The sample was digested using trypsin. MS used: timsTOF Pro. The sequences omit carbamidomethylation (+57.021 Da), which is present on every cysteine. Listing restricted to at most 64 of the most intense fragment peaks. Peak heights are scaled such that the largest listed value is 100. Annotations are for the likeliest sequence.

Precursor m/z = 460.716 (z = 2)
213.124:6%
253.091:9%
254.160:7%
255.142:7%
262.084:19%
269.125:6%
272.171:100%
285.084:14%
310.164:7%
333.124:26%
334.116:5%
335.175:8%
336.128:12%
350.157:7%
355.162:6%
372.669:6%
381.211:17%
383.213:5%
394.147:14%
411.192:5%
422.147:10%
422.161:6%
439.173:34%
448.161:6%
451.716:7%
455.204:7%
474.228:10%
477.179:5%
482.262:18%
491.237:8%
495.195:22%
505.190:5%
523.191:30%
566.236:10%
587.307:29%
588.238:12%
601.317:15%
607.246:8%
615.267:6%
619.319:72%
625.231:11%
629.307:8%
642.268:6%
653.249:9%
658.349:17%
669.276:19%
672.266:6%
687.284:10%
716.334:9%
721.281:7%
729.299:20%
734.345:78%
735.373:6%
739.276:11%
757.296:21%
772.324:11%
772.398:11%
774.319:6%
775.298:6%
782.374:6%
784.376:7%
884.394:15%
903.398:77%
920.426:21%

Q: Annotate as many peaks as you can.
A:
381.211	y3
482.262	y4
619.319	y5
310.164	y5^2+
734.345	y6
439.173	b3
687.284	b5
774.319	b6
601.317	y5-H2O
716.334	y6-H2O
669.276	b5-H2O
451.716	precursor-H2O^2+
920.426	precursor

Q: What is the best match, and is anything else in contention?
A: WDHTFSK
How sure: high, 99%
Looks chimeric with: M[Oxidation]NALSDPR (2+, m/z 460.22): b2 262.084, y2 272.171, b3 333.124, y4 474.228, y6 658.349, y7 772.398